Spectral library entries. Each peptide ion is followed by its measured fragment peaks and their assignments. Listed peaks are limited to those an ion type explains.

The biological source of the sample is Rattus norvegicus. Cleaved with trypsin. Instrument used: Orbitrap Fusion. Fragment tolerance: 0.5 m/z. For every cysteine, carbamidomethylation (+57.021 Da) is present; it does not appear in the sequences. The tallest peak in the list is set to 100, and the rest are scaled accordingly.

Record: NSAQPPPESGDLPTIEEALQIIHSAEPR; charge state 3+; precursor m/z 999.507
m=201.99 i=61 (b2)
m=254.99 i=31 (b3-H2O)
m=272.13 i=100 (y2)
m=559.19 i=34 (y5)
m=582.30 i=14 (y10(2+))
m=696.28 i=66 (y6)
m=697.24 i=23 (y6 13C)
m=809.36 i=45 (y7)
m=810.34 i=19 (y7 13C)
m=922.41 i=28 (y8)
m=958.99 i=19 (y17(2+))
m=1045.50 i=14 (y19(2+))
m=1050.49 i=24 (y9)
m=1051.64 i=16 (y9 13C)
m=1163.69 i=15 (y10)
m=1201.84 i=17 (y22(2+))
m=1234.60 i=22 (y11)
m=1250.33 i=68 (y23(2+))
m=1298.85 i=64 (y24(2+) or b25(2+))
m=1363.74 i=17 (y12)
Estimated confidence: 99%

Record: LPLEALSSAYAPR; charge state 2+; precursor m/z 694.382
m=136.07 i=19 (immonium Y)
m=157.04 i=6 (y1-H2O)
m=175.18 i=13 (y1)
m=183.09 i=100 (a2)
m=211.17 i=61 (b2)
m=272.19 i=9 (y2)
m=306.17 i=5 (b3-H2O)
m=324.20 i=6 (b3)
m=326.25 i=8 (y3-NH3)
m=343.25 i=7 (y3)
m=453.18 i=12 (b4)
m=496.27 i=6 (a5)
m=506.14 i=10 (y4)
m=524.33 i=9 (b5)
m=577.19 i=6 (y5)
m=664.34 i=15 (y6)
m=665.41 i=5 (y6 13C)
m=751.42 i=51 (y7)
m=752.29 i=11 (y7 13C)
m=864.48 i=46 (y8)
m=865.46 i=10 (y8 13C)
m=935.54 i=53 (y9)
m=936.48 i=21 (y9 13C)
m=1046.50 i=10 (y10-H2O)
m=1064.55 i=55 (y10)
m=1065.51 i=17 (y10 13C)
m=1177.64 i=50 (y11)
m=1178.60 i=19 (y11 13C)
m=1274.69 i=9 (y12)
Estimated confidence: 99%

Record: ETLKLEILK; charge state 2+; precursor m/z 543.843
m=129.08 i=100 (y1-H2O)
m=147.05 i=66 (y1)
m=203.09 i=12 (a2)
m=213.03 i=20 (b2-H2O)
m=230.99 i=11 (b2)
m=242.16 i=19 (y2-H2O)
m=243.11 i=23 (y2-NH3)
m=260.18 i=30 (y2)
m=326.23 i=9 (b3-H2O)
m=355.20 i=6 (y3-H2O)
m=356.17 i=21 (y3-NH3)
m=357.16 i=4 (y3-NH3 13C)
m=373.26 i=11 (y3)
m=428.81 i=4 (y7(2+))
m=454.22 i=8 (b4-H2O)
m=484.31 i=20 (y4-H2O)
m=502.21 i=9 (y4)
m=567.36 i=19 (b5-H2O)
m=585.28 i=10 (b5)
m=586.33 i=4 (b5 13C)
m=597.32 i=12 (y5-H2O)
m=615.41 i=19 (y5)
m=616.37 i=6 (y5 13C)
m=696.30 i=16 (b6-H2O)
m=714.36 i=16 (b6)
m=743.57 i=23 (y6)
m=809.41 i=8 (b7-H2O)
m=827.50 i=5 (b7)
m=856.51 i=8 (y7)
Estimated confidence: 99%

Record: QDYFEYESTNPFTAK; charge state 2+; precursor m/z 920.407
m=120.21 i=20 (immonium F)
m=129.12 i=13 (y1-H2O)
m=130.05 i=13 (y1-NH3)
m=136.12 i=100 (immonium Y)
m=147.00 i=12 (y1)
m=226.16 i=23 (b2-H2O)
m=243.96 i=27 (b2)
m=319.24 i=23 (y3)
m=389.15 i=30 (b3-H2O)
m=407.17 i=39 (b3)
m=408.17 i=10 (b3 13C)
m=448.22 i=9 (y4-H2O)
m=536.19 i=9 (b4-H2O)
m=537.12 i=13 (b4-NH3)
m=554.22 i=9 (b4)
m=563.29 i=62 (y5)
m=564.28 i=26 (y5 13C)
m=665.22 i=17 (b5-H2O)
m=865.42 i=17 (y8)
m=994.50 i=11 (y9)
m=1139.56 i=9 (y10-H2O)
m=1157.53 i=12 (y10)
Estimated confidence: 99%